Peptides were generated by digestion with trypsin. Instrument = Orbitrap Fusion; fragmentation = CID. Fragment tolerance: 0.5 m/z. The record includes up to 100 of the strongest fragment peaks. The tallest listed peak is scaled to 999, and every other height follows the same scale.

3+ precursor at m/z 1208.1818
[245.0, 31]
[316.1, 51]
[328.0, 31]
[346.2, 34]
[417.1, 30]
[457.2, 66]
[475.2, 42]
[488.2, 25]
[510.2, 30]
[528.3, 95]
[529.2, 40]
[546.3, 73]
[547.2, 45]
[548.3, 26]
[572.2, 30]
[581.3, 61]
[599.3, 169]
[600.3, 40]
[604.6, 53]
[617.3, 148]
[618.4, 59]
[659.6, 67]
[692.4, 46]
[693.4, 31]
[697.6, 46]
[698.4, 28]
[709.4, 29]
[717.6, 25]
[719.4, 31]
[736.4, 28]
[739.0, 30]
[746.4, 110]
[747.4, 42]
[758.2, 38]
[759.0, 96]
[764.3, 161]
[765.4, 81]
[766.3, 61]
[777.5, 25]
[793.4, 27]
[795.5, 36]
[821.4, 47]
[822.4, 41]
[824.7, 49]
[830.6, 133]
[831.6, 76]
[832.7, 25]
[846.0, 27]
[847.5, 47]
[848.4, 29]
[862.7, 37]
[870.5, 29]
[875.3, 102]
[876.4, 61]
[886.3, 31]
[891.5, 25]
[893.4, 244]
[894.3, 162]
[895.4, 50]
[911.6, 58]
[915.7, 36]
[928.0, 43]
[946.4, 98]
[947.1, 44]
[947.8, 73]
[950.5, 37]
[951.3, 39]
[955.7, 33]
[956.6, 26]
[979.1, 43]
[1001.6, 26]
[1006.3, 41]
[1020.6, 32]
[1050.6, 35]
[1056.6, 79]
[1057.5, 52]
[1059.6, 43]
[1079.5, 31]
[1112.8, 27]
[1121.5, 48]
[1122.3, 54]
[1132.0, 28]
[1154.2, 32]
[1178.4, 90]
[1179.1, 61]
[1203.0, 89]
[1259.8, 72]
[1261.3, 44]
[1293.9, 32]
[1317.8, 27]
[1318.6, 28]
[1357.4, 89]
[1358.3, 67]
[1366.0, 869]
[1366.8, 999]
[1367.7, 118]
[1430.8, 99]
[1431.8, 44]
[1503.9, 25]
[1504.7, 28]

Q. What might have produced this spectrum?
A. {"ETDEAAFEPDYNESDSESNVSVKEEESSGNISK": "high"}

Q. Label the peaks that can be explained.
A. b3 at 346.2, b4-18 at 457.2, b4 at 475.2, b5-18 at 528.3, b5-18 isotope at 529.2, b5 at 546.3, b6-18 at 599.3, b6-18 isotope at 600.3, b6 at 617.3, b6 isotope at 618.4, y7 at 692.4, b7-18 at 746.4, b7-18 isotope at 747.4, b7 at 764.3, b7 isotope at 765.4, y8 at 821.4, y16^2 at 847.5, b8-18 at 875.3, b8-18 isotope at 876.4, b8 at 893.4, b8 isotope at 894.3, y18-18^2 at 946.4, y9 at 950.5, y18^2 at 955.7, y20^2 at 1056.6, y10 at 1079.5, y22^2 at 1178.4, y25^2 at 1366.0

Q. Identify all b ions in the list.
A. b3, b4, b5, b6, b7 and b8.